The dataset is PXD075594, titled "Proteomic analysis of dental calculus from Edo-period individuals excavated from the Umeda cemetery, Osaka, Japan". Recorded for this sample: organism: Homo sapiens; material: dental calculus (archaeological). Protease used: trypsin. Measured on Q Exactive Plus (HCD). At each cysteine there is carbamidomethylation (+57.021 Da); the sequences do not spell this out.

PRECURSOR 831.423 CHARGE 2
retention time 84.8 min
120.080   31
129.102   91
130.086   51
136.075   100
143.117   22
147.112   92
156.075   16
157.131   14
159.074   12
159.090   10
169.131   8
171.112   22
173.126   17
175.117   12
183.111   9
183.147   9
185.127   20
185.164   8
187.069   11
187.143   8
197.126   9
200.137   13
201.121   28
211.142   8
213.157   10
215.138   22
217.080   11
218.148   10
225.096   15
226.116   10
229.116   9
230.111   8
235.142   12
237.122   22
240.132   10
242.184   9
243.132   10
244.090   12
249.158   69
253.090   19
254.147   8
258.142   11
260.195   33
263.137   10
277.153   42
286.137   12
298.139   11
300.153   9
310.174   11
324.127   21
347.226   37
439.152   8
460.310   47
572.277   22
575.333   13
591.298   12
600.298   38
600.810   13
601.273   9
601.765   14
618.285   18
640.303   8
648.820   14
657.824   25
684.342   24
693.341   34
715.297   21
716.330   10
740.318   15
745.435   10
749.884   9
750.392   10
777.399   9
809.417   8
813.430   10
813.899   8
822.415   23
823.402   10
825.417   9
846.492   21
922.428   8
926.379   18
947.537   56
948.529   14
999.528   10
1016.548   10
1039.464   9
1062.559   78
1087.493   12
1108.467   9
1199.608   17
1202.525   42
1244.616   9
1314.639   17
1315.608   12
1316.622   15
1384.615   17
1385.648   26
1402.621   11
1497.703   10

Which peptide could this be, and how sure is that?
* YLADHDTTGLDISIK, probability 99%

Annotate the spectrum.
136.075 imm Y, 147.112 y1, 129.102 y1-H2O, 1062.559 y10, 249.158 a2, 947.537 y9, 130.086 y1-NH3, 460.310 y4, 1202.525 b11, 277.153 b2, 347.226 y3, 693.341 y13 2+, 260.195 y2, 201.121 int IS, 657.824 y12 2+, 684.342 y13-H2O 2+, 822.415 precursor-H2O 2+, 171.112 int GL, 143.117 int GL-CO, 324.127 int ADH, 715.297 b6, 846.492 y8, 185.127 int LA, 253.090 int DH, 1199.608 y11, 173.126 int IS-CO, 1314.639 y12, 1384.615 b13-H2O, 225.096 int DH-CO, 1316.622 b12 isotope, 157.131 int LA-CO, 648.820 y12-H2O 2+, 601.765 b11 2+, 575.333 y5, 1315.608 b12, 591.298 y11-H2O 2+, 1087.493 b10, 286.137 int GLD, 159.074 int TG, 187.069 int AD, 1402.621 b13, 217.080 int DT, 745.435 y7, 1497.703 b14-H2O, 750.392 y14 2+ isotope, 749.884 y14 2+, 183.111 int IS-H2O, 229.116 int LD, 242.184 y2-H2O, 300.153 int LAD, 439.152 int ADHD

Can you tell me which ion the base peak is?
m/z 136.075 corresponds to imm Y, i.e. the immonium ion of tyrosine.